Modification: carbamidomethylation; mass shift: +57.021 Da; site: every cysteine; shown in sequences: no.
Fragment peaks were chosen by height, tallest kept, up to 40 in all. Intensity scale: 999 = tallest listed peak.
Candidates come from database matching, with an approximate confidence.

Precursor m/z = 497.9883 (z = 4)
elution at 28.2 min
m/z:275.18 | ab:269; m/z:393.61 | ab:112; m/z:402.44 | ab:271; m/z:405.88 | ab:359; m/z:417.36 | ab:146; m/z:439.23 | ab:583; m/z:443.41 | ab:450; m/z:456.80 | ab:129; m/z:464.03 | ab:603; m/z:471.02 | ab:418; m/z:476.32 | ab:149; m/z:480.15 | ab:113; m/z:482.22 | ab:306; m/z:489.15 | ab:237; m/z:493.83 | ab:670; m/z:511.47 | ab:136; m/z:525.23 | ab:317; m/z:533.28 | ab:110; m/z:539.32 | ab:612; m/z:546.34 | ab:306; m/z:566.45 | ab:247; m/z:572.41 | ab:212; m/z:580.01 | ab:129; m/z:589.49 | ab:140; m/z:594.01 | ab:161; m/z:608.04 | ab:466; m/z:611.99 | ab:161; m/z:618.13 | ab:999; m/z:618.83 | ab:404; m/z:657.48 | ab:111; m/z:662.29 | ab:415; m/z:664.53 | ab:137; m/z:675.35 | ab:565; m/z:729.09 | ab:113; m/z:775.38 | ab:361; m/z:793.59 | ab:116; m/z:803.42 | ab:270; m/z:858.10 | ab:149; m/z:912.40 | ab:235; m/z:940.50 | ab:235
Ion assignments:
417.36 y3
546.34 y4
675.35 y5
803.42 y6
402.44 y6^2
940.50 y7
471.02 y7^2
539.32 y8^2
608.04 y9^2
405.88 y9^3
664.53 y10^2
443.41 y10^3
729.09 y11^2
793.59 y12^2
858.10 y13^2
572.41 y13^3
618.13 y14^3
275.18 b2
533.28 b4
662.29 b5
775.38 b6
912.40 b7
456.80 b7^2
525.23 b8^2
594.01 b9^2
439.23 b10^3
482.22 b11^3
493.83 precursor-H2O^4
Sequences that fit:
- HHEEEIHHHKEEIER (confidence 99%)
Modifications: none
Calculated mass: 1987.9249 Da
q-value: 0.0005
Taxon: Pogona vitticeps
Measured neutral mass: 1987.924 Da

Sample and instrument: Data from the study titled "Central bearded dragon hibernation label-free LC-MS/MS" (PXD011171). The sample analysed here came from Pogona vitticeps. Protease: trypsin. The peptides were measured on Orbitrap Fusion Lumos. Expect fragment mass errors of up to 0.5 m/z.